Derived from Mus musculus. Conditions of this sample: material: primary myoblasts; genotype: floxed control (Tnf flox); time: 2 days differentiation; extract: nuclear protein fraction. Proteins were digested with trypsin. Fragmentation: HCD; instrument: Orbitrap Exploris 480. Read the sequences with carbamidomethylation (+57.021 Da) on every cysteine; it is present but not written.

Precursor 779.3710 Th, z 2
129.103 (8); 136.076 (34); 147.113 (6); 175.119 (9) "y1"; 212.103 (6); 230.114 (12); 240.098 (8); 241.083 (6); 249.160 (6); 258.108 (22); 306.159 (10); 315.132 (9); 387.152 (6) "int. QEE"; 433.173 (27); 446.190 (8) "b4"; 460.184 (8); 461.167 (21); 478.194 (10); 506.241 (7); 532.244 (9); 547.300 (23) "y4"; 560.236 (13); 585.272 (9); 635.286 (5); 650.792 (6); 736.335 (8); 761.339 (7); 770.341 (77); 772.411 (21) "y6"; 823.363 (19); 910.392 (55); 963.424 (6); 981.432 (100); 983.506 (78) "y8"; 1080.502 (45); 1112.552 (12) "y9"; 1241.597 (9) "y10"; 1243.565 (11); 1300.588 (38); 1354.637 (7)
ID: STQEEPNPQPFQR
Estimated confidence: high
Modifications: none
Chemical formula: C66H100N20O24
Calculated monoisotopic mass: 1556.7219 Da
Source protein: Coiled-coil domain-containing protein 80 (Ccdc80, Q8R2G6)
Residues: 64-76
Protein's organism: Mus musculus
Apparently also in the isolation window: QEGYVASSTEAEMR (2+, m/z 779.34): b2 258.11, y2 306.16, b3 315.13, b4 478.19, y4 506.24, y5 635.29, y6 736.34, y7 823.36, y8 910.39, y9 981.43, y10 1080.50, y11 1243.57, y12 1300.59